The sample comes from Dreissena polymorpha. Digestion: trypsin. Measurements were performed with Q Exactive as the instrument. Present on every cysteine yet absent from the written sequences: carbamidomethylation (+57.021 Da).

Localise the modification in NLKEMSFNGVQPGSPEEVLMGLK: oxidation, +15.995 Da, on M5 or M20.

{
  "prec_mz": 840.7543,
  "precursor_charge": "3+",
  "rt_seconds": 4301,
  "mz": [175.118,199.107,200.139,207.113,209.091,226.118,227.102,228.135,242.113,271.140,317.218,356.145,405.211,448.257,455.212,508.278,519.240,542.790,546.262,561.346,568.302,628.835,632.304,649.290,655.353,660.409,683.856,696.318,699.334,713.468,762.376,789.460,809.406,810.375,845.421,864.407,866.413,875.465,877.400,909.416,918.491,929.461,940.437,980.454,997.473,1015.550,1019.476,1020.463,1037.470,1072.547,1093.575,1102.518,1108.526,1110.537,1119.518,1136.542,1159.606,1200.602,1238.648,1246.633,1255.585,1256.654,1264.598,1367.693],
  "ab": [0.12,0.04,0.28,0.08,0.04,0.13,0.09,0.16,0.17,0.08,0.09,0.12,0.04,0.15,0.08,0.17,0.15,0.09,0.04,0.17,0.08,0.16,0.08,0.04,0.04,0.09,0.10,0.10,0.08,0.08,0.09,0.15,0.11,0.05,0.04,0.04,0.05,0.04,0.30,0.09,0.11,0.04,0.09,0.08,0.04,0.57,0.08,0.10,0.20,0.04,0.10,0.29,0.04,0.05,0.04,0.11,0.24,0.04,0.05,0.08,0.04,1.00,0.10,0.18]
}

What is seen for y9 at 1015.550, y11 at 1159.606 and y12 at 1256.654 fits M5 and does not fit M20. The modification is placed on M5, which gives NLKEM[+15.9949]SFNGVQPGSPEEVLMGLK.

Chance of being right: 99%
Ions assigned:
* 317.22 = y3
* 448.26 = y4
* 561.35 = y5
* 660.41 = y6
* 789.46 = y7
* 918.49 = y8
* 1015.55 = y9
* 508.28 = y9^2
* 1159.61 = y11
* 1256.65 = y12
* 628.84 = y12^2
* 228.14 = b2
* 632.30 = b5
* 866.41 = b7
* 980.45 = b8
* 1037.47 = b9
* 519.24 = b9^2
* 1136.54 = b10
* 1264.60 = b11
* 1102.52 = b20^2
* 542.79 = y10-H2O^2
* 1238.65 = y12-H2O
* 1367.69 = y13-NH3
* 683.86 = y13-H2O^2
* 1019.48 = b9-H2O
* 1020.46 = b9-NH3
* 1072.55 = b10-CH4SO
* 1119.52 = b10-NH3
* 1200.60 = b11-CH4SO
* 200.14 = a2
* 199.11 = int. PE-CO
* 209.09 = int. PE-H2O
* 226.12 = int. QP
* 227.10 = int. PE
* 242.11 = int. PGS
* 271.14 = int. NGV
* 356.15 = int. PEE
* 455.21 = int. PEEV
* 568.30 = int. PEEVL
* 699.33 = int. PEEVLM